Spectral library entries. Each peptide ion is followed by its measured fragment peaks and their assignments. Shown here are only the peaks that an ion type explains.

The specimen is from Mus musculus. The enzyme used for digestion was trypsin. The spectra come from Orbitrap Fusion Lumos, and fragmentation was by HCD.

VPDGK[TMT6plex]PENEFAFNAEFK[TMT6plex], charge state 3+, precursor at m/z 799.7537
Peak: 1342.682 / 7 b10; Peak: 1314.660 / 11 y9-NH3; Peak: 1202.639 / 16 y8; Peak: 1195.615 / 13 b9;
Peak: 1066.571 / 7 b8; Peak: 1055.572 / 40 y7; Peak: 1038.545 / 11 y7-NH3; Peak: 984.535 / 61 y6;
Peak: 967.507 / 23 y6-NH3; Peak: 853.462 / 12 internal-PDGK[TMT6plex]PE; Peak: 837.467 / 73 y5; Peak: 820.440 / 19 y5-NH3;
Peak: 726.435 / 35 b5; Peak: 723.424 / 84 y4; Peak: 698.441 / 14 a5; Peak: 688.294 / 8 internal-PENEFA;
Peak: 657.833 / 14 y9-NH3++; Peak: 652.387 / 80 y3; Peak: 634.376 / 16 y3-H2O; Peak: 627.367 / 94 internal-PDGK[TMT6plex];
Peak: 617.257 / 12 internal-PENEF; Peak: 530.314 / 19 internal-DGK[TMT6plex]; Peak: 523.344 / 100 y2; Peak: 484.257 / 17 y6-NH3++;
Peak: 470.189 / 28 internal-PENE; Peak: 415.287 / 28 internal-GK[TMT6plex]; Peak: 391.161 / 10 internal-NEF; Peak: 376.276 / 68 y1;
Peak: 341.146 / 19 internal-PEN; Peak: 333.156 / 9 internal-AFN; Peak: 270.108 / 6 internal-PDG; Peak: 262.119 / 12 internal-FN;
Peak: 244.093 / 8 internal-EN; Peak: 230.170 / 88 intact tag; Peak: 227.103 / 15 internal-PE; Peak: 219.113 / 6 internal-FA;
Peak: 213.087 / 14 internal-PD; Peak: 199.108 / 6 internal-PE-CO; Peak: 191.118 / 8 internal-FA-CO; Peak: 120.081 / 39 imm F
Confidence: 0.99

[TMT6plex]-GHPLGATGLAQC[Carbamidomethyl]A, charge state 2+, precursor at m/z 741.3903
Peak: 1104.637 / 7 b10; Peak: 1033.600 / 13 b9; Peak: 1005.604 / 11 a9; Peak: 920.515 / 22 b8;
Peak: 863.494 / 6 b7; Peak: 845.483 / 5 b7-H2O; Peak: 762.446 / 16 b6; Peak: 734.451 / 9 a6;
Peak: 691.409 / 19 b5; Peak: 634.388 / 21 b4; Peak: 606.393 / 10 a4; Peak: 521.304 / 8 b3;
Peak: 517.304 / 6 b9++; Peak: 497.272 / 4 internal-PLGATG; Peak: 460.762 / 41 b8++; Peak: 451.756 / 29 b8-H2O++;
Peak: 432.752 / 7 b7++ iso1; Peak: 432.251 / 7 b7++; Peak: 424.251 / 100 b2; Peak: 423.246 / 20 b7-H2O++;
Peak: 396.256 / 27 a2; Peak: 381.727 / 15 b6++; Peak: 361.118 / 6 y3-NH3; Peak: 360.134 / 21 y3-H2O;
Peak: 289.097 / 5 internal-QC[Carbamidomethyl]; Peak: 287.192 / 16 b1; Peak: 287.135 / 5 internal-GATG; Peak: 268.166 / 5 internal-PLG;
Peak: 250.086 / 39 y2; Peak: 232.075 / 12 y2-H2O; Peak: 230.170 / 6 intact tag; Peak: 200.103 / 9 internal-AQ;
Peak: 133.043 / 11 imm C(cam)
Confidence: 0.99

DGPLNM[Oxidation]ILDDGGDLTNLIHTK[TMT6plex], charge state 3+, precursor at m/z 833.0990
Peak: 1628.850 / 6 y13 iso1; Peak: 1627.847 / 4 y13; Peak: 1398.795 / 4 y11 iso1; Peak: 1397.794 / 4 y11;
Peak: 1168.724 / 6 y8; Peak: 1055.640 / 16 y7; Peak: 954.592 / 15 y6; Peak: 870.969 / 4 y14++;
Peak: 840.550 / 14 y5; Peak: 814.929 / 8 y13++ iso1; Peak: 814.427 / 5 y13++; Peak: 805.920 / 4 y13-NH3++;
Peak: 727.466 / 42 y4; Peak: 709.456 / 4 y4-H2O; Peak: 699.902 / 6 y11++ iso1; Peak: 699.400 / 5 y11++;
Peak: 644.271 / 5 b6; Peak: 627.244 / 10 b6-NH3; Peak: 614.382 / 100 y3; Peak: 596.372 / 14 y3-H2O;
Peak: 480.209 / 16 b5-NH3; Peak: 477.323 / 63 y2; Peak: 472.223 / 6 internal-PLNM[Oxidation]; Peak: 459.313 / 4 y2-H2O;
Peak: 376.276 / 34 y1; Peak: 375.169 / 7 internal-LNM[Oxidation]; Peak: 345.104 / 7 internal-DDGG; Peak: 329.182 / 7 internal-LTN;
Peak: 325.187 / 9 internal-PLN; Peak: 311.171 / 5 internal-LTN-H2O; Peak: 307.695 / 7 y3++; Peak: 298.689 / 8 y3-H2O++;
Peak: 270.108 / 17 b3; Peak: 262.085 / 19 internal-NM[Oxidation]; Peak: 252.098 / 5 b3-H2O; Peak: 230.170 / 12 intact tag;
Peak: 230.077 / 4 internal-DGG; Peak: 216.098 / 4 internal-TN; Peak: 211.144 / 5 internal-PL; Peak: 183.149 / 10 internal-PL-CO
Confidence: 0.99